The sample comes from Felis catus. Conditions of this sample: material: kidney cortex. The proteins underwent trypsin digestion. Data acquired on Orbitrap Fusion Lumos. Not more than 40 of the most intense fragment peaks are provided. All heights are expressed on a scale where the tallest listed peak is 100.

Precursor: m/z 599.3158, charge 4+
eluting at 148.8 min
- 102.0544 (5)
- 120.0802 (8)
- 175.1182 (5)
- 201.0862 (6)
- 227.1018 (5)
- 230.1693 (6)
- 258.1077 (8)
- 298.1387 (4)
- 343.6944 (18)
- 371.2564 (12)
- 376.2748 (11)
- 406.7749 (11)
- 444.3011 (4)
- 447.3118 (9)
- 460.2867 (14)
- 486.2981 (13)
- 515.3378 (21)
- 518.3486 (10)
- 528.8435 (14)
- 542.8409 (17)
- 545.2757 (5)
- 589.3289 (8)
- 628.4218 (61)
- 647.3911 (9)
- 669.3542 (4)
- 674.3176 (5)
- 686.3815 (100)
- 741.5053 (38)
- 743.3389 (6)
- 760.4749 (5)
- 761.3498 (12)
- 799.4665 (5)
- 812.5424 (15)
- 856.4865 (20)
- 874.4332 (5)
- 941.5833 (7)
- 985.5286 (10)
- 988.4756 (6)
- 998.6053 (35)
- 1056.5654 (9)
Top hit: [TMT6plex]-EADESLNFEEQILEAAK[TMT6plex]
Match confidence: firm, 99%
PTMs: a TMT 6/10/11-plex tag on the N-terminus and a TMT 6/10/11-plex tag on K17; Elemental formula: C99[13C]8H170N22[15N]2O37; Theoretical neutral mass: 2393.2368 Da; Share of listed intensity explained: 18%; Backbone bonds with an ion: 10 of 16; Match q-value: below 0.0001; From protein: Talin 1 (TLN1, A0ABI7X3Y4); Position in protein: 2351-2367; Order taken from the database: E1-D3, F8-I12
Interpreted peaks:
- 761.3498: b5+
- 376.2748: y1+
- 518.3486: y3+
- 447.3118: y2+
- 647.3911: y4+
- 120.0802: imm F
- 743.3389: b5-H2O+
- 988.4756: b7+
- 230.1693: whole tag
- 674.3176: b4+
- 874.4332: b6+
- 760.4749: y5+
- 102.0544: imm E
- 545.2757: b3+
Probably co-isolated: [TMT6plex]-TIAIIAEGIPEALTR, 3+, precursor 599.69. Ions: y1+ 175.1182, b2+ 444.3011, y4+ 460.2867, b3+ 515.3378, y5+ 589.3289, b4+ 628.4218, y6+ 686.3815, b5+ 741.5053, y7+ 799.4665, b6+ 812.5424, y8+ 856.4865, b7+ 941.5833, y9+ 985.5286, b8+ 998.6053, y10+ 1056.5654